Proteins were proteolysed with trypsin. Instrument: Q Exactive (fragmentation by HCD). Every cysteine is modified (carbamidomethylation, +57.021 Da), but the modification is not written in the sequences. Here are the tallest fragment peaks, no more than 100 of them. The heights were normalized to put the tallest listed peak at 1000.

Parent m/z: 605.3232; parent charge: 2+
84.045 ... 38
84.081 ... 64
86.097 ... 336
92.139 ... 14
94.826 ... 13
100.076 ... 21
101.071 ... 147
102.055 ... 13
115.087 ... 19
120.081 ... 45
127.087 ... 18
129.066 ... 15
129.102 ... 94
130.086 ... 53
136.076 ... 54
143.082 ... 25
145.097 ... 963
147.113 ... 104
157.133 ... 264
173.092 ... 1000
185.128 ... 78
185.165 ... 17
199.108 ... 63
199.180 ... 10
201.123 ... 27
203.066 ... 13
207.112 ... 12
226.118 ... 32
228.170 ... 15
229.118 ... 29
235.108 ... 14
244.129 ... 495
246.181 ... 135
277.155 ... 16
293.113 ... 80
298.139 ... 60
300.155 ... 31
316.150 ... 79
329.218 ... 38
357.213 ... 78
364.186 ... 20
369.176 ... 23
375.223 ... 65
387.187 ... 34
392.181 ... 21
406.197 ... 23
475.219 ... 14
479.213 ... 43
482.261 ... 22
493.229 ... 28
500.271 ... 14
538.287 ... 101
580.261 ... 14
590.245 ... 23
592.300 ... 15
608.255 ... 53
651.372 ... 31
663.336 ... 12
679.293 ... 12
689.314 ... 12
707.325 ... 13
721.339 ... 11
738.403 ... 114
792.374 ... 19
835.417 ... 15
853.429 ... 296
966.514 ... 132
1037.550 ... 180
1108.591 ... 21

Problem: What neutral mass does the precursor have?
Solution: Neutral mass: 1208.632 Da; formula: (m/z − 1.00728) × 2.

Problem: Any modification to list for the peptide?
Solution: No, none to report.

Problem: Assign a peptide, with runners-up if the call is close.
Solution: TAAIDSLYEVK
Probability: 0.99

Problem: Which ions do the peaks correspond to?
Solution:
84.045: immonium E-H2O
84.081: immonium K-NH3
86.097: immonium L/I
102.055: immonium E
115.087: int. AA-CO
129.102: y1-H2O
130.086: y1-NH3
136.076: immonium Y
143.082: int. AA
145.097: a2
147.113: y1
157.133: int. AI-CO
173.092: b2
185.128: int. AI
201.123: int. SL
203.066: int. DS
226.118: b3-H2O
228.170: y2-H2O
229.118: int. ID
244.129: b3
246.181: y2
277.155: int. LY
293.113: int. YE
298.139: int. IDS-H2O
300.155: int. AID
316.150: int. IDS
329.218: a4
357.213: b4
364.186: int. SLY
375.223: y3
387.187: int. AIDS
392.181: int. YEV
406.197: int. LYE
479.213: int. DSLY
493.229: int. SLYE
538.287: y4
651.372: y5
738.403: y6
835.417: b8
853.429: y7
966.514: y8
1037.550: y9
1108.591: y10

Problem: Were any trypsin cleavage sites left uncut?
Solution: None.

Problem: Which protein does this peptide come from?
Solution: DUF1911 domain-containing protein (Cthe_1196, A3DEP9, Acetivibrio thermocellus), residues 392 to 402 (other genes whose proteins hold it: 2).